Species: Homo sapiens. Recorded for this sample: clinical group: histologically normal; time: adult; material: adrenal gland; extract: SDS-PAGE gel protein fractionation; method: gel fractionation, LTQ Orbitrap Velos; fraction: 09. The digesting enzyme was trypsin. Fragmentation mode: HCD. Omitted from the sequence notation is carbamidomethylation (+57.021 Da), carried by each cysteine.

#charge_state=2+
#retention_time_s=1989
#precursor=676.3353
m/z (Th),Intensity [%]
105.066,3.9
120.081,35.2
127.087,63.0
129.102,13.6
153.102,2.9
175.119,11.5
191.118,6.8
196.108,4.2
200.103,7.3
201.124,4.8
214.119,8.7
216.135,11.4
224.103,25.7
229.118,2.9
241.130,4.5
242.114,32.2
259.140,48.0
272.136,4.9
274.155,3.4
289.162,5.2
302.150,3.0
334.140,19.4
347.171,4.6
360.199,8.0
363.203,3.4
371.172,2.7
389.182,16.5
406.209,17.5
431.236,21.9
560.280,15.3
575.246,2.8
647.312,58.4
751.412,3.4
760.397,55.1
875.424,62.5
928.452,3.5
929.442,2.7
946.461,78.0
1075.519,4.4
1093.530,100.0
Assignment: [Carbamyl]-SKFADLSEAANR
Match probability: 0.99
Also possible: nothing close
PTMs: carbamylation on the N-terminus
Explained intensity: 79%
Backbone bonds with an ion: 10 of 11
Protein: Vimentin (VIM, P08670)
Protein positions: 293-304
Measured neutral mass: 1350.656 Da
Fragment matches:
* 1093.53 = y10
* 946.46 = y9
* 875.42 = y8
* 647.31 = y6
* 760.40 = y7
* 259.14 = b2
* 120.08 = immonium F
* 242.11 = b2-NH3
* 431.24 = y4
* 334.14 = int. FAD
* 406.21 = b3
* 389.18 = b3-NH3
* 560.28 = y5
* 175.12 = y1
* 360.20 = y3
* 289.16 = y2
* 272.14 = y2-NH3
* 201.12 = int. LS
* 241.13 = b2-H2O
* 1075.52 = y10-H2O
* 928.45 = y9-H2O
* 229.12 = int. DL
* 575.25 = b5-NH3
* 929.44 = y9-NH3